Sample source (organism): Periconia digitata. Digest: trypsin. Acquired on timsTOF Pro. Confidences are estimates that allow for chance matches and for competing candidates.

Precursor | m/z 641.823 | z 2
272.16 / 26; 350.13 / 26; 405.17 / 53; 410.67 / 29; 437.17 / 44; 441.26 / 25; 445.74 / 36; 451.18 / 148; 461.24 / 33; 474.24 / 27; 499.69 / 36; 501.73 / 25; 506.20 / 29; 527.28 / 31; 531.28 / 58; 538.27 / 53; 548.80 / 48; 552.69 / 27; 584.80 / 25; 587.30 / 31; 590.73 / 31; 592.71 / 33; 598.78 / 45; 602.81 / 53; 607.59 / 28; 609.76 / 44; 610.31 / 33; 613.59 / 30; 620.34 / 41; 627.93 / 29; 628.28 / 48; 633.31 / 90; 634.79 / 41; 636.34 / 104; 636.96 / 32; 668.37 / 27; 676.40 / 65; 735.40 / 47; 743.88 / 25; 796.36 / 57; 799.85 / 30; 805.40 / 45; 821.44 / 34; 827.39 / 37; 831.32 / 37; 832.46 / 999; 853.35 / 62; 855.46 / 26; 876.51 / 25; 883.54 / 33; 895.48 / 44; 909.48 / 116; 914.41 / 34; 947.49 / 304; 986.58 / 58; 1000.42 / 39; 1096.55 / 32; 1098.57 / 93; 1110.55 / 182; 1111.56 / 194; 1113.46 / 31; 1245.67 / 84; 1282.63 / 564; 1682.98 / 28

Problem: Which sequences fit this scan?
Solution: TAYDPVVNTFR
P(correct): 0.99

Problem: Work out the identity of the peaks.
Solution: 636.34 -> y(5), 735.40 -> y(6) +V, 832.46 -> y(7) +P, 947.49 -> y(8) +D, 474.24 -> y(8)^2, 1110.55 -> y(9) +Y, 451.18 -> b(4), 633.31 -> parent-NH3^2, 1282.63 -> parent, 350.13 -> int. AYD, 1111.56 -> y(9) 13C

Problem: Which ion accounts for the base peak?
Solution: m/z 832.46 represents y(7), namely the last 7 residues (PVVNTFR), charge 1+.

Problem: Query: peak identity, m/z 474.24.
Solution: The signal at m/z 474.24 is annotated y(8)^2: the last 8 residues (DPVVNTFR), charge 2+.

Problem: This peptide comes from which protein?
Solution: Cation/H+ exchanger transmembrane domain-containing protein (PDIGIT_LOCUS10879, A0A9W4ULA0), residues 564 to 574.